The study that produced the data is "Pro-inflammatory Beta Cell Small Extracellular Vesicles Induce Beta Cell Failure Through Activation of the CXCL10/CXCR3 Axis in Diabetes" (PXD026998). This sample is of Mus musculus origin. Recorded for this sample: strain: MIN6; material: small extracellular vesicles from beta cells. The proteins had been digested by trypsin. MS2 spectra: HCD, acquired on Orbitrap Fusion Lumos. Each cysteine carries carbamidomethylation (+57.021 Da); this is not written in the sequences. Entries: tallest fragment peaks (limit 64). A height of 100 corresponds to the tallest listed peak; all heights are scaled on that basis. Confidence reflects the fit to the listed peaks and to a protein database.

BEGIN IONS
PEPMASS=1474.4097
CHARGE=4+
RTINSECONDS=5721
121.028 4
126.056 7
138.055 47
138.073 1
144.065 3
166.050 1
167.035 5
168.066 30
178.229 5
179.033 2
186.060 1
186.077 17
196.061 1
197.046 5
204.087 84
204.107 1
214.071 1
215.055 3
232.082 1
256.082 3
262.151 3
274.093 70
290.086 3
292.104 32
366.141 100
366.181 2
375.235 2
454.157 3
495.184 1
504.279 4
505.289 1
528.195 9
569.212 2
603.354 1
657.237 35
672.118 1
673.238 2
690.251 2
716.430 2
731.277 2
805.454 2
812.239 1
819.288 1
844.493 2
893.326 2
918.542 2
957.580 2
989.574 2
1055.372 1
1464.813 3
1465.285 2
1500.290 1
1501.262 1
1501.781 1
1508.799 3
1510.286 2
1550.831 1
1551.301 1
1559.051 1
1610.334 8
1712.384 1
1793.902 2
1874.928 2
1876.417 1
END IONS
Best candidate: VVHAVEVALATFNAESNGSYLQLVEISR plus an N-glycan near 2878 Da; its composition is open
Assignment confidence: strong
Matched peaks: 366.141 [oxonium HexHexNAc] | 204.087 [oxonium HexNAc] | 274.093 [oxonium NeuAc-H2O] | 138.055 [oxonium HexNAc fragment] | 657.237 [oxonium HexHexNAcNeuAc] | 292.104 [oxonium NeuAc] | 168.066 [oxonium HexNAc-2H2O] | 186.077 [oxonium HexNAc-H2O] | 528.195 [oxonium Hex2HexNAc] | 1610.334 [Y1^2] | 504.279 [y4] | 262.151 [y2] | 144.065 [oxonium HexNAc fragment] | 1508.799 [Y0^2] | 844.493 [y7] | 716.430 [y6] | 989.574 [b10] | 918.542 [b9] | 957.580 [y8] | 805.454 [b8] | 375.235 [y3] | 603.354 [y5]